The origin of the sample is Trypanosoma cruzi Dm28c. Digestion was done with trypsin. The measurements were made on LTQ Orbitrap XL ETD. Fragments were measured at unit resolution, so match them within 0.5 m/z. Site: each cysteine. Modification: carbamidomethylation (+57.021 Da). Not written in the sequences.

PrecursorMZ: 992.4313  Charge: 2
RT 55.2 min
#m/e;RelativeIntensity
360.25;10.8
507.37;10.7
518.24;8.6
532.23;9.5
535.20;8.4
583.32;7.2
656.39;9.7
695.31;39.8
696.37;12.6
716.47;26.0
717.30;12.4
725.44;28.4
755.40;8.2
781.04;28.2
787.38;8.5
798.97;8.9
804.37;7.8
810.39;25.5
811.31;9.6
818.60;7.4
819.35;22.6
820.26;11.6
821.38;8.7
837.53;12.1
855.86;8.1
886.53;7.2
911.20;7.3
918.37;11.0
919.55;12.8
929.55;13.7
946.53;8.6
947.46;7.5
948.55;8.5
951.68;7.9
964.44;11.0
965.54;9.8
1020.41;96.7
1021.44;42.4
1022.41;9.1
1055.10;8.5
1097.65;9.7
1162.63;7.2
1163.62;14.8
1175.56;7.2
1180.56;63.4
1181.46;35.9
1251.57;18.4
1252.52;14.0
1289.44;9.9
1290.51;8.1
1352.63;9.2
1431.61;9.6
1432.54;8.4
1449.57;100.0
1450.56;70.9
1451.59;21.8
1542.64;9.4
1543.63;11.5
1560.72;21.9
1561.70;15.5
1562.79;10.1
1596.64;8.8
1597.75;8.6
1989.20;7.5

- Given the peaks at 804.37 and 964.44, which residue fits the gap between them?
  Measured gap 160.07 versus residue mass 160.03: a match to cysteine (C) with carbamidomethylation.

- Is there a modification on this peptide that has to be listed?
  Nope.

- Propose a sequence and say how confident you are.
  WSNFPTACPIDYGDAGGR
Match probability: 90%

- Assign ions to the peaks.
  y4 = 360.25; b4-NH3 = 518.24; y6 = 532.23; b4 = 535.20; y7 = 695.31; y7 isotope = 696.37; y14-H2O++ or b6-NH3 = 716.47; y14++ = 725.44; b7-NH3 = 787.38; y15++ = 798.97; b7 = 804.37; y8 = 810.39; y8 isotope = 811.31; y16++ = 855.86; b8-H2O = 946.53; b8 = 964.44; y10 = 1020.41; y10 isotope = 1021.44; y11-H2O = 1162.63; y11 = 1180.56; y11 isotope = 1181.46; y12 = 1251.57; y12 isotope = 1252.52; b11 = 1289.44; b11 isotope = 1290.51; y13 = 1352.63; y14-H2O = 1431.61; y14-H2O isotope = 1432.54; y14 = 1449.57; y14 isotope = 1450.56; y15 = 1596.64; y15 isotope = 1597.75